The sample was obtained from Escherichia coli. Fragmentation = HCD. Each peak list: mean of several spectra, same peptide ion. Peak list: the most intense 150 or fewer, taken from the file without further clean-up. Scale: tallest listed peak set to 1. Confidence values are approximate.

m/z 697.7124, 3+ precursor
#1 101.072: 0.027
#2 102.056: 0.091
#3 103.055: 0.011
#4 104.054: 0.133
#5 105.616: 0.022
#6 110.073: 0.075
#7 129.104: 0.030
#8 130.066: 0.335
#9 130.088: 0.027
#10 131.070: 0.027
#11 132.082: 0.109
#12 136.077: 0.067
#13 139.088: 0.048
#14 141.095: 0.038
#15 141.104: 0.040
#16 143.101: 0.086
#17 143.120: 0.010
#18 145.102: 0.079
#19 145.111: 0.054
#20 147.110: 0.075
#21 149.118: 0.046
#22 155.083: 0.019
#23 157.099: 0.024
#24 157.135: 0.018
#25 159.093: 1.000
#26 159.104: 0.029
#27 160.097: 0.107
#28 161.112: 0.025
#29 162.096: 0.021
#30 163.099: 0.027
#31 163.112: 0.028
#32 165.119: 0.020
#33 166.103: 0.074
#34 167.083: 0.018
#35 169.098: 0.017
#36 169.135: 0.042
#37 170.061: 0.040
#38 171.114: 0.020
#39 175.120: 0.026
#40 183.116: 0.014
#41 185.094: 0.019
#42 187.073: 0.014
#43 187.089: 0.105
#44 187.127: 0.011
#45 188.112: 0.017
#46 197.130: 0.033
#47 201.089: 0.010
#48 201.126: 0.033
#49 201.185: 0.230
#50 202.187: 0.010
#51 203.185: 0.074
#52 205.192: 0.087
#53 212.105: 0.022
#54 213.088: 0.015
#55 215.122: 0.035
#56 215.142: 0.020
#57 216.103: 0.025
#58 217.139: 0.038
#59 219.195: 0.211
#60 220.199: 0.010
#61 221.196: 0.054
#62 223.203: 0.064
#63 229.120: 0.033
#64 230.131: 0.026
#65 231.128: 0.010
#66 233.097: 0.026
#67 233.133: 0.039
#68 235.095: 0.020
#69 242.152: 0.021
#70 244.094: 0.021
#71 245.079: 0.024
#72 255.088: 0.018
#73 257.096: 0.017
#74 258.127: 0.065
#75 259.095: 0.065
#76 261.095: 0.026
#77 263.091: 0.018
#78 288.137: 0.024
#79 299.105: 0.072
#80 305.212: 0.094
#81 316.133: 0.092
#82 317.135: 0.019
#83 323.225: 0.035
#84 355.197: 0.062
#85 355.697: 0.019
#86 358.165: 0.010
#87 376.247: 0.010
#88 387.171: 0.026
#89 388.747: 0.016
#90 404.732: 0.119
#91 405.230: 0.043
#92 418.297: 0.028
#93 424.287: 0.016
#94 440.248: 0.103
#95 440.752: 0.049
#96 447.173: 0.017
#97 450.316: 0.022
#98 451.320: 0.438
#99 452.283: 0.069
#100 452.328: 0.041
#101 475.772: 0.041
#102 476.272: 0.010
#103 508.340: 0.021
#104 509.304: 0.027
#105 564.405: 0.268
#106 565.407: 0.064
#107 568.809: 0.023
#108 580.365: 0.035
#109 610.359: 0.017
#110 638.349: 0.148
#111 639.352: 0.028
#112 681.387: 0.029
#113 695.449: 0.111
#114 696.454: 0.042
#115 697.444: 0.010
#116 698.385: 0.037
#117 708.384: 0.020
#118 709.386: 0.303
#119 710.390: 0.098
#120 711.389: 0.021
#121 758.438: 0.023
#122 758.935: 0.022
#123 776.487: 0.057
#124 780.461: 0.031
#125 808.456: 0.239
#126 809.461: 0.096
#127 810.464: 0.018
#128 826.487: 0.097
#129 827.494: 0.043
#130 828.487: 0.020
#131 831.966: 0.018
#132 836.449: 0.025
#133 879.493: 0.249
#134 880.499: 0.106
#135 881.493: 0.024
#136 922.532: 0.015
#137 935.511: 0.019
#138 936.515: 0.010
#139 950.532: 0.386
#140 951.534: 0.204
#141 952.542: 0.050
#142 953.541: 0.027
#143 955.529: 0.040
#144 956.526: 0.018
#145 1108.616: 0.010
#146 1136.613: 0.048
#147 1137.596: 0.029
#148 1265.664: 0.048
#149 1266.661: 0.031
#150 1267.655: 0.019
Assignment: (itraq8)-FGEAVAAWEMMLK(itraq8) [99%]
Mods: an iTRAQ 8-plex tag on the N-terminus and an iTRAQ 8-plex tag on K13
Molecular formula: C82[13C]14H151N21[15N]2O24S2
Monoisotopic mass: 2090.1154 Da
Backbone bonds with an ion: 12 of 12
What each peak is:
immonium E: 102.056
immonium M: 104.054
int. AV-28: 143.120
immonium W: 159.093
immonium W 13C: 160.097
int. AV: 171.114
int. GE: 187.073
int. EA: 201.089
int. AW-28: 230.131
int. EM-28: 233.097
int. MM-28: 235.095
int. AVA: 242.152
int. AW: 258.127
int. EM: 261.095
int. MM: 263.091
int. WE-28: 288.137
tag ion: 305.212
int. WE: 316.133
int. WE 13C: 317.135
int. AWE: 387.171
a1: 424.287
int. WEM: 447.173
y1: 451.320
b1: 452.283
y1 13C: 452.328
b2: 509.304
y2: 564.405
y2 13C: 565.407
a3: 610.359
b3: 638.349
b3 13C: 639.352
a4: 681.387
y3: 695.449
y3 13C: 696.454
b4: 709.386
b4 13C: 710.390
b4 13C2: 711.389
a5: 780.461
b5: 808.456
b5 13C: 809.461
b5 13C2: 810.464
y4: 826.487
y4 13C: 827.494
y4 13C2: 828.487
b6: 879.493
b6 13C: 880.499
b6 13C2: 881.493
a7: 922.532
b7: 950.532
b7 13C: 951.534
b7 13C2: 952.542
b7 13C3: 953.541
y5: 955.529
y5 13C: 956.526
a8: 1108.616
b8: 1136.613
b9: 1265.664
b9 13C: 1266.661
b9 13C2: 1267.655